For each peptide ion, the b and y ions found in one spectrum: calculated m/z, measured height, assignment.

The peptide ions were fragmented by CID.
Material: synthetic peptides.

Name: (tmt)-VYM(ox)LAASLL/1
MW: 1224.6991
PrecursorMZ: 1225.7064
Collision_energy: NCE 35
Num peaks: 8
492.3019 16 b2
639.3373 21 b3
752.4214 30 b4
823.4586 62 b5
894.4957 95 b6
897.4750 2 y8
981.5276 100 b7
1094.6117 67 b8

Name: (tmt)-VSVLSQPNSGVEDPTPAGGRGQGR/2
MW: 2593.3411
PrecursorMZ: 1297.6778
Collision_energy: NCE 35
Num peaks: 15
515.3391 2 b3
628.4232 3 b4
715.4551 2 b5
843.5137 11 b6
1053.5548 92 y11
1054.6094 27 b8
1133.5621 1 y23 2+
1141.6415 2 b9
1168.5818 3 y12
1198.6630 1 b10
1210.6219 2 b23 2+
1426.7739 6 b12
1540.7462 8 y16
1541.8009 100 b13
1751.8419 1 y18

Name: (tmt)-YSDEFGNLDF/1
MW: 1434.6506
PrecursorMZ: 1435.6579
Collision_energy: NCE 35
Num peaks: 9
480.2656 2 b2
595.2925 32 b3
724.3351 17 b4
871.4035 15 b5
928.4250 8 b6
1042.4679 35 b7
1043.4316 5 y9
1155.5520 30 b8
1270.5789 100 b9

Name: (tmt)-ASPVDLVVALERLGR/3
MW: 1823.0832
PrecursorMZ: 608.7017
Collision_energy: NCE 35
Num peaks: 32
175.1190 2 y1
232.1404 2 y2
251.1664 15 y4 2+
301.2073 6 b1
345.2245 9 y3
372.2298 2 y6 2+
388.2393 14 b2
407.7483 4 y7 2+
457.2825 7 y8 2+
485.2921 2 b3
501.3256 6 y4
506.8167 7 y9 2+
563.3588 100 y10 2+
584.3605 10 b4
620.8723 3 y11 2+
630.3682 4 y5
670.4064 2 y12 2+
699.3875 72 b5
718.9328 32 y13 2+
740.4402 14 b12 2+
743.4523 7 y6
762.4489 20 y14 2+
812.4716 40 b6
814.4894 12 y7
825.4930 42 b14 2+
911.5400 18 b7
913.5578 10 y8
1010.6083 4 b8
1012.6262 2 y9
1081.6455 3 b9
1125.7102 2 y10
1323.7721 5 b11

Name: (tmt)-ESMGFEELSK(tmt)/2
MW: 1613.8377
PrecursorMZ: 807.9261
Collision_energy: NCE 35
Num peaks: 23
359.2128 41 b1
376.2757 60 y1
417.7422 1 y5 2+
446.2448 42 b2
463.3078 56 y2
491.2764 2 y6 2+
519.7871 2 y7 2+
576.3918 67 y3
577.2853 47 b3
585.3073 1 y8 2+
628.8234 7 y9 2+
634.3068 32 b4
705.4344 59 y4
781.3752 53 b5
834.4770 41 y5
910.4178 55 b6
981.5454 24 y6
1038.5669 75 y7
1039.4603 100 b7
1152.5444 40 b8
1169.6074 32 y8
1239.5764 32 b9
1256.6394 75 y9

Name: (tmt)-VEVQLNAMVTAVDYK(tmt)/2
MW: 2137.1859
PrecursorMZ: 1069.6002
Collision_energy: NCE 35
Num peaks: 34
329.2386 9 b1
376.2757 39 y1
458.2812 33 b2
512.7974 2 y7 2+
539.3391 93 y2
557.3496 19 b3
654.3660 22 y3
670.8577 4 y10 2+
685.4082 41 b4
727.3997 2 y11 2+
753.4344 17 y4
791.4290 4 y12 2+
798.4922 30 b5
824.4716 26 y5
840.9633 9 y13 2+
905.4846 7 y14 2+
912.5352 35 b6
925.5192 39 y6
983.5723 100 b7
1024.5876 28 y7
1114.6128 17 b8
1155.6281 13 y8
1213.6812 24 b9
1226.6653 15 y9
1314.7289 7 b10
1340.7081 20 y10
1385.7660 7 b11
1453.7922 9 y11
1484.8345 9 b12
1581.8508 7 y12
1599.8613 22 b13
1680.9192 4 y13
1762.9247 6 b14
1809.9618 4 y14

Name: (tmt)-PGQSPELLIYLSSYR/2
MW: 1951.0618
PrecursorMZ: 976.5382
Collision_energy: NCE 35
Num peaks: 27
338.1823 3 y2
384.2444 12 b2
425.2143 4 y3
451.2425 1 y7 2+
512.3030 53 b3
599.3350 41 b4
625.3304 10 y5
677.3743 1 y11 2+
696.3878 2 b5
788.3937 36 y6
813.4303 2 y14 2+
825.4304 54 b6
901.4778 23 y7
938.5145 53 b7
1014.5618 16 y8
1051.5985 74 b8
1127.6459 38 y9
1164.6826 61 b9
1256.6885 5 y10
1327.7460 28 b10
1353.7413 100 y11
1440.8300 69 b11
1527.8621 6 b12
1568.8319 9 y13
1614.8940 2 b13
1625.8534 11 y14
1777.9574 15 b14

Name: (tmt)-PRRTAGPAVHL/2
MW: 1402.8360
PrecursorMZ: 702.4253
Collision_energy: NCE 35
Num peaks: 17
269.1608 10 y2
368.2292 2 y3
439.2664 1 y4
483.3241 5 b2
518.8143 7 b8 2+
536.3191 5 y5
539.3174 3 y10 2+
568.3485 9 b9 2+
593.3406 6 y6
636.8780 100 b10 2+
639.4252 7 b3
664.3777 7 y7
765.4254 4 y8
811.5100 2 b5
868.5314 2 b6
921.5265 4 y9
1135.6897 2 b9